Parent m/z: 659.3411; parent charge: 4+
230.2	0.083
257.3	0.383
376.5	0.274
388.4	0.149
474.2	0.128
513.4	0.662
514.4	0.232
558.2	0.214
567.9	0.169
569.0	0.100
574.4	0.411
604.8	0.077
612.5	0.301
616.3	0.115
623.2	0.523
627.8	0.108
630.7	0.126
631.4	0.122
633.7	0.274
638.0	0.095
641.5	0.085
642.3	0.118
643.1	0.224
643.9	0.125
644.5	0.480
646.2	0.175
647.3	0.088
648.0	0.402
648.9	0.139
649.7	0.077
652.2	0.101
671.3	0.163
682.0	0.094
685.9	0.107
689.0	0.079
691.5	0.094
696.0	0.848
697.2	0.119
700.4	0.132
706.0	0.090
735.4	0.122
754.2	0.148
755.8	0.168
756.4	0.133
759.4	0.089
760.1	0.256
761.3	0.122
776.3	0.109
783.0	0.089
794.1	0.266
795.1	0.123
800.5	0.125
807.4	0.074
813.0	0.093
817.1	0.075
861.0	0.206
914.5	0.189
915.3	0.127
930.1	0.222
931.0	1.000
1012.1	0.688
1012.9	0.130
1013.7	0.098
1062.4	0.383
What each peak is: 376.5 = y1, 513.4 = y2, 257.3 = y2++, 612.5 = y3, 388.4 = y4++, 623.2 = y9++, 755.8 = y11++, 861.0 = y13++, 558.2 = b3, 671.3 = b4, 800.5 = b5, 914.5 = b6, 696.0 = b10++, 794.1 = b12++, 1012.1 = b16++, 574.4 = y13+++ or y8++, 514.4 = y2 M+1
Best candidate: (tmt)-QAEIENPLEDPVTGDYVHK(tmt) with a sodium ion in place of a proton (+21.982 Da); the site is not settled
How sure: 90%

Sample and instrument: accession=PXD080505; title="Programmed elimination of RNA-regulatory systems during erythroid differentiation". Species in the dataset: Homo sapiens and Mus musculus. The study asks how the CTLH (GID) ubiquitin ligase complex, directed by YPEL5, eliminates RNA-regulatory proteins during late erythropoiesis. These runs are the 12 basic reversed-phase fractions of one TMT-multiplexed proteomics experiment on sorted blood reticulocytes, apparently comparing mice deficient in UBE2H or MAEA (CTLH pathway components) with controls. Recorded for this sample: material: sorted blood reticulocytes; method: TMT multiplexed, SPS-MS3 with FAIMS; fraction: BPRP fraction 07. The protease here was trypsin. Acquired with CID fragmentation. Low-resolution MS/MS; allow 0.5 m/z on fragment masses.